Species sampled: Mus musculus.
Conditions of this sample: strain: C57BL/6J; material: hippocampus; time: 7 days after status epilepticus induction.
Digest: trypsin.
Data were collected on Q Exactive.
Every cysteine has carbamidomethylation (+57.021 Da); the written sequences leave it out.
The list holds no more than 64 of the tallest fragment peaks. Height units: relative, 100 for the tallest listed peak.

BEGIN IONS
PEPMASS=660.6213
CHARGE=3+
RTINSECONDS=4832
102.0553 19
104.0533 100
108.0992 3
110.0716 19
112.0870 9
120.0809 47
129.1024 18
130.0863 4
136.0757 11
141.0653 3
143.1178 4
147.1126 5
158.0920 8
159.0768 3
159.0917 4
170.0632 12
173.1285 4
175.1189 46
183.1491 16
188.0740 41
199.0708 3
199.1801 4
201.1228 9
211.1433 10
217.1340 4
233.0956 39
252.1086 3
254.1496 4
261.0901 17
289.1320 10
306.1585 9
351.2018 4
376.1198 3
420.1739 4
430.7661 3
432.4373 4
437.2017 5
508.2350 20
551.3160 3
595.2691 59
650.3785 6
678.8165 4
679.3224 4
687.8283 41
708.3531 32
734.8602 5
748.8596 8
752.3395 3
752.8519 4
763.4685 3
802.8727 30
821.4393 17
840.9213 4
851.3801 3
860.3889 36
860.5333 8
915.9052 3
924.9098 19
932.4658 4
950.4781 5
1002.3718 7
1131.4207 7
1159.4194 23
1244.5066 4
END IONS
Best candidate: MEDTEPFSAELLSAMMR plus a sodium ion in place of a proton (+21.982 Da), site not determined
Reliability: 90%
From protein: Guanine nucleotide-binding protein G(o) subunit alpha (Gnao1, P18872) | Location: 114-130 | Species: Mus musculus
Identified fragments: 102.0553 = Imm-E; 104.0533 = Imm-M; 112.0870 = Imm-R-NH3; 120.0809 = Imm-F; 141.0653 = internal SA-H2O; 158.0920 = y1-NH3; 159.0768 = internal SA; 173.1285 = internal LS-CO; 175.1189 = y1; 201.1228 = internal LS; 233.0956 = a2; 261.0901 = b2; 289.1320 = y2-NH3; 306.1585 = y2; 376.1198 = b3; 420.1739 = y3-NH3; 437.2017 = y3; 508.2350 = y4; 595.2691 = y5; 708.3531 = y6; 752.3395 = y13 2+; 802.8727 = y14 2+; 821.4393 = y7; 851.3801 = y15-H2O 2+; 860.3889 = y15 2+; 915.9052 = y16-H2O 2+; 924.9098 = y16 2+; 932.4658 = y8-H2O; 950.4781 = y8; 1131.4207 = a10; 1159.4194 = b10